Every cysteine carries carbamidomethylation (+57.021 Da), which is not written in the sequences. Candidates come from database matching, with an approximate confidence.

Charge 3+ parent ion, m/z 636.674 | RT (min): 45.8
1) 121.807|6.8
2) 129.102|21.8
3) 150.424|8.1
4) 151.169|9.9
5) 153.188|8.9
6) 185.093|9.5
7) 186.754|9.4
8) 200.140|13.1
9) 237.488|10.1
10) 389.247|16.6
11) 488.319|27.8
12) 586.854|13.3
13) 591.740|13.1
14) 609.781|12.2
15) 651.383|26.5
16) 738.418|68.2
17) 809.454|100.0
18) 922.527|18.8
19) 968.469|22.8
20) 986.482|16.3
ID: AKSPTPESSTIASYVTLR, 90%
Mods: none
Molecular formula: C83H138N22O29
Theoretical neutral mass: 1907.0000 Da
Intensity explained: 74%
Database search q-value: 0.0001
From protein: Pleckstrin homology domain-containing family A member 5 (PLEKHA5, Q9HAU0)
Location: 853-870
Precursor neutral mass: 1907.000 Da
Order not fixed by the main ion series: A1-K2, S3-T10, T16-R18
Assignments: 185.093 is internal SP, 200.140 is b2, 389.247 is y3, 488.319 is y4, 651.383 is y5, 738.418 is y6, 809.454 is y7, 922.527 is y8, 968.469 is b10-H2O, 986.482 is b10

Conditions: Sample from Homo sapiens. Experimental condition: strain: HAP1; material: cells; genotype: ADO knockout, transfected with JUNB-FLAG plasmid; health: chronic myelogenous leukemia derived cell line; treatment: non-targeting control siRNA; dose: 25 nM siRNA; medium: IMDM; extract: JUNB-FLAG immunoprecipitation (Flag-Trap), Arg-C digest. The spectra come from Orbitrap Eclipse, and fragmentation was by HCD.